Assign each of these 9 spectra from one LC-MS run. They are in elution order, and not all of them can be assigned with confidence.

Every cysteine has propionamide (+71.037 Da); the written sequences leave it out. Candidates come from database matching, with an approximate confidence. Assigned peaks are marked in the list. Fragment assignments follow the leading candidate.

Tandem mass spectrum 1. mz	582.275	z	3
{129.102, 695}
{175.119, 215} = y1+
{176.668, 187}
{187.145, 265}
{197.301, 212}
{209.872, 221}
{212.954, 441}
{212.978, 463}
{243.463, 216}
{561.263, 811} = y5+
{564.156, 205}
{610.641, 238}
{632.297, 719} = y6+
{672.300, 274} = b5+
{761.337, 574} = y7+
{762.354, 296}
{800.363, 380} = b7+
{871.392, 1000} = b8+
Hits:
  RQEEEAGALEAGEEAR 90%

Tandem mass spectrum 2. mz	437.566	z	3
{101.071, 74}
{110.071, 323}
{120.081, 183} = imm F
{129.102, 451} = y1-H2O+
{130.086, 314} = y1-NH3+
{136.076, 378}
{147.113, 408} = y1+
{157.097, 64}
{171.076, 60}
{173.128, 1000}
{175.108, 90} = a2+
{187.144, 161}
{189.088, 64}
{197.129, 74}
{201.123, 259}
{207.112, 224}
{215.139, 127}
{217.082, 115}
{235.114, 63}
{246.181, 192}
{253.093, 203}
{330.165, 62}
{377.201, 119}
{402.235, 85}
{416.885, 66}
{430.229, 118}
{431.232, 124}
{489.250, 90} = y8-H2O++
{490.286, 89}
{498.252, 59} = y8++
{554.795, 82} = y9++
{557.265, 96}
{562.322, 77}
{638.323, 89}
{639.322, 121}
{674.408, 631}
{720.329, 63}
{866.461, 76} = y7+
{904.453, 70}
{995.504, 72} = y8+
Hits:
  TTIEEDKSFLK 90%

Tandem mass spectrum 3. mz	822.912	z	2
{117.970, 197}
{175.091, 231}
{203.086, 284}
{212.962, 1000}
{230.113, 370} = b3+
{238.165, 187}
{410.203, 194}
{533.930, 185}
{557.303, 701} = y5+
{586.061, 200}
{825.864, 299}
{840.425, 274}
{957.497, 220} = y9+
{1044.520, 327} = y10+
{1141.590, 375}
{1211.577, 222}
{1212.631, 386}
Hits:
  SAANSGLSESLAPSTPR 90%

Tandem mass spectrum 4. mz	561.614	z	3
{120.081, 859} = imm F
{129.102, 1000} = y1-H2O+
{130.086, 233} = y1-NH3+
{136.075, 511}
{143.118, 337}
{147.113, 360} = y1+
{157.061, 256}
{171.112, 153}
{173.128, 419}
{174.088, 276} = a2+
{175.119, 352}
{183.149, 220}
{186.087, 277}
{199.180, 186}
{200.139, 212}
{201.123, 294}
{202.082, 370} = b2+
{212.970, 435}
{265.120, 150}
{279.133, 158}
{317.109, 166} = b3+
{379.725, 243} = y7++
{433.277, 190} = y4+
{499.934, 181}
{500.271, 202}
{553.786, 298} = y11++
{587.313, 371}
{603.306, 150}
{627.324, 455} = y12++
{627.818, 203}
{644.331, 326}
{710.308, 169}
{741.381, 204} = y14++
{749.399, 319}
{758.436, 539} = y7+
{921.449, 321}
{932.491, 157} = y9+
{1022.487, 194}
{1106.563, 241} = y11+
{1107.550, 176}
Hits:
  NSDLFSSSSPLDKGTK 99%

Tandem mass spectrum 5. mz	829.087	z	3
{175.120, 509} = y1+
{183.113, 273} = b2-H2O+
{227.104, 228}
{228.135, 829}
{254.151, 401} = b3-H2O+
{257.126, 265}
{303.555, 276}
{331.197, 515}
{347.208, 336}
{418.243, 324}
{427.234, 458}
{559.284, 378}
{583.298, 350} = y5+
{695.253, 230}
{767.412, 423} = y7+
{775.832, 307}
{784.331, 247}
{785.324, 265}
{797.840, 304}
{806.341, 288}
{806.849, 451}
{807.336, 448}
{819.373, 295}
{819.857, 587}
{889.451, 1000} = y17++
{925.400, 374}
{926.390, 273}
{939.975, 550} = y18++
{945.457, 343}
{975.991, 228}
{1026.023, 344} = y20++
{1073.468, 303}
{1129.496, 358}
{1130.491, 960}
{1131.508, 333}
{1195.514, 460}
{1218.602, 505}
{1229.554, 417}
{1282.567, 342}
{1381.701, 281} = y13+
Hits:
  LSAYTATPEAVYGASHVAISPSHR 90%
Probably co-isolated: VAGAGAVGFGGDYDGVSR, charge 2, m/z 827.89; its peaks: 228.14 is b3+, 418.24 is y4+, 427.23 is b6+, 925.40 is y9+, 1129.50 is y11+

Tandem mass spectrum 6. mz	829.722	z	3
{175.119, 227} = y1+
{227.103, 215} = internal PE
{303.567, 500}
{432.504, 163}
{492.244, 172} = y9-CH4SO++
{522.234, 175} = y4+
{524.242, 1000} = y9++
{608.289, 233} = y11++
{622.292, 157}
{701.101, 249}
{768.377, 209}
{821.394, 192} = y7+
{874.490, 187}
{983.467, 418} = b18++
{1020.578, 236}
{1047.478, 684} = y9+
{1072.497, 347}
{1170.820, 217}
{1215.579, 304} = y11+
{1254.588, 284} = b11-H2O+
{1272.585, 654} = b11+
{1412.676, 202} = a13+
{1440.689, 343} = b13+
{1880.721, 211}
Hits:
  WDAAREEVDLSPAPEAEVEAM(ox)R 60%

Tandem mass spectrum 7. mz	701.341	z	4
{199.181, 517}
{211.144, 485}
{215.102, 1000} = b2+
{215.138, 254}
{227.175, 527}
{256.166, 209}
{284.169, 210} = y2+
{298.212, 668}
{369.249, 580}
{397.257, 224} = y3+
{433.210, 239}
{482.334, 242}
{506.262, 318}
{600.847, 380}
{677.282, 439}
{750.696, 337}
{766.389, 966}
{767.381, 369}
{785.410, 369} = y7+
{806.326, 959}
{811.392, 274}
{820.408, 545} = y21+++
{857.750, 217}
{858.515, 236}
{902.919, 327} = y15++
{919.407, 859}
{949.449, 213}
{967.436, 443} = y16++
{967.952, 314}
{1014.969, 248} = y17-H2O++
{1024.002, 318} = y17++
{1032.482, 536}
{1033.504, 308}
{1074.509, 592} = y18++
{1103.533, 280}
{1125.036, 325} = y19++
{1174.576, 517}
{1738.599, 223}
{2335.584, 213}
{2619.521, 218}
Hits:
  DVEPLTTLEFSEKEDHFTATDIHK 90%

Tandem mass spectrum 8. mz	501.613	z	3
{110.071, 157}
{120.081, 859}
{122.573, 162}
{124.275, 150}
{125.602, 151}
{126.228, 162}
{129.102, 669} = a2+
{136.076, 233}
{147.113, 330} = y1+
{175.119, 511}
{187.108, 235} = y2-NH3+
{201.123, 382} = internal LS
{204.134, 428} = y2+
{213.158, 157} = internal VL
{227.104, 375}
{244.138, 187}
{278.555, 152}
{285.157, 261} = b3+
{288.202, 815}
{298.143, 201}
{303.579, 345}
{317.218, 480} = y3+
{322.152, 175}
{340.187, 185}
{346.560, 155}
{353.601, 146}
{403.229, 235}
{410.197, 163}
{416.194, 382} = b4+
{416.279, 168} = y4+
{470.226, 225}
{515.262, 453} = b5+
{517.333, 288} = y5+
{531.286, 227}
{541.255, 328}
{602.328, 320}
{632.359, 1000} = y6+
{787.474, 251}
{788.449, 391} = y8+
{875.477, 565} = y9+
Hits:
  VGQMVLSGVDTVLGK 99%

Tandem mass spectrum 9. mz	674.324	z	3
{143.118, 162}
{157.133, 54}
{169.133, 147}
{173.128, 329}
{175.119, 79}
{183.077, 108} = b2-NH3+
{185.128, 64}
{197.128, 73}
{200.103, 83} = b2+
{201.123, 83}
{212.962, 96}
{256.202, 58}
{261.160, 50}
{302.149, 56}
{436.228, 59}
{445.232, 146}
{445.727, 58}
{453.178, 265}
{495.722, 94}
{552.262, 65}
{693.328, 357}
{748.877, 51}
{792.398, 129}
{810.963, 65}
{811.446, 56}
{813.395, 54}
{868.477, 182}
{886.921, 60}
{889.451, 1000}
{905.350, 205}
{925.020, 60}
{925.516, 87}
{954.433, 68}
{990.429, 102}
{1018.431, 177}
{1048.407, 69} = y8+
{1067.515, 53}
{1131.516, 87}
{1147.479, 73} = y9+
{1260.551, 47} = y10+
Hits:
  AQGPFLFIVSM(ox)DDHNWK 90%

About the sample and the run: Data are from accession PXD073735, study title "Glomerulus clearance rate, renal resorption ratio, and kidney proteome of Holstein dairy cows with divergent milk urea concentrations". The biological material was derived from Bos taurus. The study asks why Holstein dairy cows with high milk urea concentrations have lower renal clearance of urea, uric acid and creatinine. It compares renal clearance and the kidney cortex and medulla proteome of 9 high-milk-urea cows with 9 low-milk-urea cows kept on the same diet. Sample details: strain: German Holstein; material: kidney cortex and medulla; medium: total mixed ration, 15% crude protein. Proteins were subjected to digestion with trypsin. The spectra were recorded on Q Exactive HF.